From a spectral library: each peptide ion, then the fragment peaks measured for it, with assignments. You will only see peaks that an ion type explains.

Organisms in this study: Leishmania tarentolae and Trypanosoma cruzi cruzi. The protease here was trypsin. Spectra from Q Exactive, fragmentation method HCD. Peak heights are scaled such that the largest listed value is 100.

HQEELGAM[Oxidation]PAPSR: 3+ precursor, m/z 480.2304
110.0718   70 "imm. H"
143.1184   41 "int(LG-CO)"
171.1129   23 "int(LG)"
175.1193   44 "y1"
266.1261   12 "b2"
342.1778   15 "y3-NH3"
359.2042   29 "y3"
524.2173   13 "b4"
527.2971   100 "y5"
694.3215   24 "b6"
765.3501   43 "b7"
Posterior probability: 99%

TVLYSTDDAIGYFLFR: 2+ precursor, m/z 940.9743
136.0757   37 "imm. Y"
173.1288   63 "a2"
175.1189   14 "y1"
201.1234   100 "b2"
314.2070   27 "b3"
322.1855   9 "y2"
435.2711   9 "y3"
745.4053   8 "y5"
802.4222   26 "y6"
915.5087   10 "y7"
986.5491   19 "y8"
1101.5686   15 "y9"
1216.5891   12 "y10"
1317.6357   19 "y11"
1404.6841   32 "y12"
1567.7378   23 "y13"
Posterior probability: 99%